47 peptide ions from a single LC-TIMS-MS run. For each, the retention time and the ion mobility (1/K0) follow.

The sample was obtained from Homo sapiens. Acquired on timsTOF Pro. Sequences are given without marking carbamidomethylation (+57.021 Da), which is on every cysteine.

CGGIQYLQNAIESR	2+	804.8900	62.9	1.051
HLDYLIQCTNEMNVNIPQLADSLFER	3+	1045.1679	101.8	1.105
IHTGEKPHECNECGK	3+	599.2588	1.2	0.856
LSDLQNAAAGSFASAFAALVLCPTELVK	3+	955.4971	112.2	1.064
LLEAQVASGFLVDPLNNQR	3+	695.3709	86.5	1.000
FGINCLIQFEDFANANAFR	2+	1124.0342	103.2	1.274
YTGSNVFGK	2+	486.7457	29.9	0.833
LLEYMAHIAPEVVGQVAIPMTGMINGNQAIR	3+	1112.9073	101.7	1.334
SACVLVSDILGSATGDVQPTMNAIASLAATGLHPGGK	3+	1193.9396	108.3	1.142
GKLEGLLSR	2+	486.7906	34.8	0.850
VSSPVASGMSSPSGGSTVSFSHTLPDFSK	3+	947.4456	66.6	1.058
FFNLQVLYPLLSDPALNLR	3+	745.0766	109.7	1.011
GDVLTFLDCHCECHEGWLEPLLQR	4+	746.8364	89.6	0.963
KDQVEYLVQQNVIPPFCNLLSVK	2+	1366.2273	94.2	1.354
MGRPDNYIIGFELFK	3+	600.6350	82.1	0.843
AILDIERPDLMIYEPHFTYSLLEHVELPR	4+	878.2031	100.3	1.094
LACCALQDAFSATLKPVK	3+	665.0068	68.2	0.952
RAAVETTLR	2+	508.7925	18.2	0.864
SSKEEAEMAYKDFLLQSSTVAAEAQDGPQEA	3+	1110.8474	77.0	1.118
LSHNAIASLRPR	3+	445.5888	27.3	0.814
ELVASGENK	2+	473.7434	15.7	0.840
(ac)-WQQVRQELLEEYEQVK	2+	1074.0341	66.9	1.213
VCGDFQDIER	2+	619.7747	39.4	0.922
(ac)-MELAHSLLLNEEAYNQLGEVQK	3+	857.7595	97.5	1.066
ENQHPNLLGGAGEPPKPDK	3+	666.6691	32.7	0.952
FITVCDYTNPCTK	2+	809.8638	52.0	1.048
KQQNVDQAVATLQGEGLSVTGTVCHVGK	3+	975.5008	64.0	1.163
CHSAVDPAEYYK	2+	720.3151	33.4	0.997
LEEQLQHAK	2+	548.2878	17.5	0.885
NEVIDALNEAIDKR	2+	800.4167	66.0	1.088
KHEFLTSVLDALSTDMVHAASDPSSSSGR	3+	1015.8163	87.9	1.102
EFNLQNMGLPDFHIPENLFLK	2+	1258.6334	104.4	1.338
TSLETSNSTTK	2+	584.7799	14.0	0.888
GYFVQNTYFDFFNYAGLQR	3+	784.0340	101.2	0.994
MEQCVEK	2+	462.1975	9.1	0.830
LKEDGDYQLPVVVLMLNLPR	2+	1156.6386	104.6	1.283
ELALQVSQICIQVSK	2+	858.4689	73.5	1.102
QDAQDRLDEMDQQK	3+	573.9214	30.5	0.813
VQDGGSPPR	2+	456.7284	5.9	0.774
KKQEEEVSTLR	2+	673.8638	12.7	0.952
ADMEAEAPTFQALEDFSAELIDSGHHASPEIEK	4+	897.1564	99.8	1.072
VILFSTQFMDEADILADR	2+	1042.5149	101.2	1.204
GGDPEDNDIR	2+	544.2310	19.4	0.856
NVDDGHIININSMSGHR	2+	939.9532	42.2	1.133
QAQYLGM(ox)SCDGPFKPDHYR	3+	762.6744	40.8	0.939
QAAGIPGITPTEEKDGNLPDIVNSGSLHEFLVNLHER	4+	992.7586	86.9	1.146
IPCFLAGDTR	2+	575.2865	52.8	0.915